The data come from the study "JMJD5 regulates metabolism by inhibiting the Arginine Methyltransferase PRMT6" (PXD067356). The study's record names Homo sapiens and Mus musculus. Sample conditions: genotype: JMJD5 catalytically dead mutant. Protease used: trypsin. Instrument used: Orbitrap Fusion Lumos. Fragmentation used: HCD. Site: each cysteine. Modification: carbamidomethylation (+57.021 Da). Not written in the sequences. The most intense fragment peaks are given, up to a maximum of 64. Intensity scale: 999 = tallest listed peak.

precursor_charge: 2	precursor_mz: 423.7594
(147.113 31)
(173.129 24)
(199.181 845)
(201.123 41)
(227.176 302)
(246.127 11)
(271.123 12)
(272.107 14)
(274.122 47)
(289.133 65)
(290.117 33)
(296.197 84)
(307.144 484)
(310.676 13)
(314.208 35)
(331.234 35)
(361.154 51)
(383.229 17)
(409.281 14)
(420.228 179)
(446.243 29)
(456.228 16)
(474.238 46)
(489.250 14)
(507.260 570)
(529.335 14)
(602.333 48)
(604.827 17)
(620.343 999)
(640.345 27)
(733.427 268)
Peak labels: 147.113 -> y1 +K | 307.144 -> y2 +C | 420.228 -> y3 +L | 507.260 -> y4 +S | 620.343 -> y5 +I | 310.676 -> y5^2+ | 733.427 -> y6 +L | 227.176 -> b2 +LL | 289.133 -> y2-H2O | 290.117 -> y2-NH3 | 489.250 -> y4-H2O | 602.333 -> y5-H2O | 409.281 -> b4-H2O | 199.181 -> a2 | 173.129 -> internal IS-CO | 201.123 -> internal IS | 246.127 -> internal LC-CO | 274.122 -> internal LC | 296.197 -> internal LIS-H2O | 314.208 -> internal LIS | 361.154 -> internal SLC | 474.238 -> internal ISLC
Best match: LLISLCK
Certainty: 85%
Other possibilities: LIISLCK (15%)
These differ only by I and L, which have the same mass.
Mods: only the fixed ones; Molecular formula: C38H71N9O10S; Theoretical neutral mass: 845.5045 Da; Precursor error: -0.3 ppm; Bond coverage: 6 of 6; Precursor neutral mass: 845.504 Da; Residues whose order the peaks leave open: none